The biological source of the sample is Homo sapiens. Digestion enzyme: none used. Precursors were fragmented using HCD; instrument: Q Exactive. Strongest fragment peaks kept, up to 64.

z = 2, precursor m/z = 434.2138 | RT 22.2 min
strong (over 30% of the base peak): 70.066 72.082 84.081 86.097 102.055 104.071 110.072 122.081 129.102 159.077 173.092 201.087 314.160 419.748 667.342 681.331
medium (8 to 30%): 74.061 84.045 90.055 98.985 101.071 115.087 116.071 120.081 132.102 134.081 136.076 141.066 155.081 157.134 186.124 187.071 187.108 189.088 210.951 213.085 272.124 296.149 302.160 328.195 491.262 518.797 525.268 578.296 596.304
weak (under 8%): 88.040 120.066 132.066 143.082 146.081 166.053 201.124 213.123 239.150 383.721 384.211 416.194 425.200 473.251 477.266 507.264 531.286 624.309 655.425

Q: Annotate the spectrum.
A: 173.092 [a2], 201.087 [b2], 84.081 [imm(K-NH3)], 102.055 [imm(E)], 667.342 [y7], 159.077 [y2-H2O], 84.045 [imm(E-H2O)], 596.304 [y6], 525.268 [y5], 272.124 [b3], 578.296 [y6-H2O], 90.055 [y1], 136.076 [imm(Y)]

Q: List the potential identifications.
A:
  AEAAGKYSA - 98%

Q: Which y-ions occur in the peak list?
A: y1, y5, y6 and y7.

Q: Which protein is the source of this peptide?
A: Sperm-associated antigen 1 (SPAG1, Q07617), residues 462 to 470.

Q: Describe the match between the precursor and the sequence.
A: The m/z should be 434.2140 in theory, so the error is -0.4 ppm.

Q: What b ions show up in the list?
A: b2 and b3.